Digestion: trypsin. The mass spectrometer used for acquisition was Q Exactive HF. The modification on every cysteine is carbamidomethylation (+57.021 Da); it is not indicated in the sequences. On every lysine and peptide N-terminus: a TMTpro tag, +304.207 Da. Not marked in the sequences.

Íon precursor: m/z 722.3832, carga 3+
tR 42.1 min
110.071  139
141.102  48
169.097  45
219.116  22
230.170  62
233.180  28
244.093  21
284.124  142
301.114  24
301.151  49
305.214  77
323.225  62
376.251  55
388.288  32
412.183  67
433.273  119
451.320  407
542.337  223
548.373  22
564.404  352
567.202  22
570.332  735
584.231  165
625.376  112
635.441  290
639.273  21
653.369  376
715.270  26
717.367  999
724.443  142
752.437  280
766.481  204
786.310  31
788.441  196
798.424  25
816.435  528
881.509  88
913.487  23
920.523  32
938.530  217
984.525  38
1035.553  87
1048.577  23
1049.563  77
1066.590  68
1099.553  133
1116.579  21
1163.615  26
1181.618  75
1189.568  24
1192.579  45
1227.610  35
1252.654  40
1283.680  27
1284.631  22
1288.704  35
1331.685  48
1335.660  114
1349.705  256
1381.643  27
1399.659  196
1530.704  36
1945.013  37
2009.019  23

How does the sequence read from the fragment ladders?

A precursor at m/z 722.3832 with charge 3+ means a neutral mass of 2164.128 Da.

y series, reading in from the C-terminus, initial value water plus a proton (19.018):
y1 451.320: +432.302 = K(+304.21)
y2 564.404: +113.084 = L/I
y3 635.441: +71.037 = A
y4 766.481: +131.040 = M
y5 881.509: +115.028 = D
y6 938.530: +57.021 = G
y7 1066.590: +128.060 = Q
y8 1181.618: +115.028 = D
y9 1252.654: +71.036 = A
y10 1349.705: +97.051 = P
Spacing between the final y ion and MH+: 815.43 = an unassigned stretch

Here is the b series, read from the N-terminus and starting from a proton (1.007):
b1 376.251: +375.244 = A with the terminal +304.21
b2 433.273: +57.022 = G
b3 570.332: +137.059 = H
b4 717.367: +147.035 = M(+15.99)
b5 816.435: +99.068 = V
b6 913.487: +97.052 = P
b7 984.525: +71.038 = A
b8 1099.553: +115.028 = D
b9 1227.610: +128.057 = Q
b10 1284.631: +57.021 = G
b11 1399.659: +115.028 = D
b12 1530.704: +131.045 = M
Gap between the last b ion and the whole peptide (MH+, less water): 616.42 = an unassigned stretch

The peptide AGHM[Oxidation]VPADQGDMALK is the match, with a theoretical mass of 2164.127 Da. The mass differences alone cannot distinguish L from I.

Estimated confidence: firm
Explained peaks:
717.367  b4+
570.332  b3+
816.435  b5+
451.320  y1+
653.369  b4-CH4SO+
564.404  y2+
635.441  y3+
752.437  b5-CH4SO+
1349.705  y10+
542.337  a3+
938.530  y6+
766.481  y4+
788.441  a5+
1399.659  b11+
584.231  PADQGD internal
284.124  PAD internal
110.071  immonium H
1099.553  b8+
433.273  b2+
1335.660  b11-CH4SO+
881.509  y5+
1035.553  b8-CH4SO+
1049.563  y7-NH3+
305.214  cleaved tag
1181.618  y8+
1066.590  y7+
412.183  PADQ internal
376.251  b1+
1331.685  y10-H2O+
141.102  PA-CO internal
169.097  PA internal
1252.654  y9+
984.525  b7+
1530.704  b12+
1227.610  b9+
920.523  y6-H2O+
1381.643  b11-H2O+
1163.615  y8-H2O+
301.114  DQG internal
913.487  b6+
1048.577  y7-H2O+
1284.631  b10+
244.093  DQ internal